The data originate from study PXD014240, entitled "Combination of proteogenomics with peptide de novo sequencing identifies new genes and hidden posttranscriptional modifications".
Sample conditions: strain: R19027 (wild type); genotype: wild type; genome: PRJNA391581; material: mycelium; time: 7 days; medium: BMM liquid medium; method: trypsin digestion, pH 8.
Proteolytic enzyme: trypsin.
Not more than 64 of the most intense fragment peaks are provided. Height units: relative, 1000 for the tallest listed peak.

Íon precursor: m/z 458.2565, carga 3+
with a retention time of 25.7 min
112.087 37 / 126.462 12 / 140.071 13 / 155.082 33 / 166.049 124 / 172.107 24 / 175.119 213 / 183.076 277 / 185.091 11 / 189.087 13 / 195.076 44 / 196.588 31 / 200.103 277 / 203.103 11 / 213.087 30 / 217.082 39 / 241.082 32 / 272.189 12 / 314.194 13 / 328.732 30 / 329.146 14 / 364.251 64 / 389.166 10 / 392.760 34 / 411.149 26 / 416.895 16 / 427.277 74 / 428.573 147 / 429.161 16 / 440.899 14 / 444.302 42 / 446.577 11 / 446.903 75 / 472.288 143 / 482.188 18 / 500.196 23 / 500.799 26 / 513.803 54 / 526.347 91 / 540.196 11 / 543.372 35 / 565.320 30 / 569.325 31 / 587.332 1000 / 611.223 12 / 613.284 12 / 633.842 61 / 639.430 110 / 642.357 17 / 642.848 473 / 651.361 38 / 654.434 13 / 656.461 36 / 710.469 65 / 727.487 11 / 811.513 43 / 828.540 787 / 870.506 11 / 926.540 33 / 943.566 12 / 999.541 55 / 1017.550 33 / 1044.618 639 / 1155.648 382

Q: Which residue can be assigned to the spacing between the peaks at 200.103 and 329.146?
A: The spacing comes out at 129.043. That corresponds to glutamate (E), residue mass 129.043.

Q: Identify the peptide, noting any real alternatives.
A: AQETDTALVLRR - firm, 99%

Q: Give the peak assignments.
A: immonium R-NH3 (112.09), a2 (172.11), y1 (175.12), b2-NH3 (183.08), internal TD-CO (189.09), b2 (200.10), internal TD (217.08), y4(2+) (272.19), y2-NH3 (314.19), y5(2+) (328.73), b3 (329.15), y6(2+) (364.25), internal TDTA (389.17), y3-NH3 (427.28), y3 (444.30), y8(2+) (472.29), y9-H2O(2+) (513.80), y4-NH3 (526.35), y4 (543.37), y10(2+) (587.33), y5-NH3 (639.43), y11-H2O(2+) (642.36), y11-NH3(2+) (642.85), y11(2+) (651.36), y5 (656.46), y6-NH3 (710.47), y6 (727.49), y7-NH3 (811.51), y7 (828.54), y8-NH3 (926.54), y8 (943.57), y9 (1044.62), y10-H2O (1155.65)

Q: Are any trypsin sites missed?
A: The enzyme failed to cut after R11, giving a count of 1.

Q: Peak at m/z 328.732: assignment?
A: The peak at m/z 328.732 is assigned to y5(2+), which represents the last 5 residues (LVLRR), charge 2+.

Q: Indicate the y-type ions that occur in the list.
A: y1, y3, y4, y5, y6, y7, y8, y9, y10 and y11.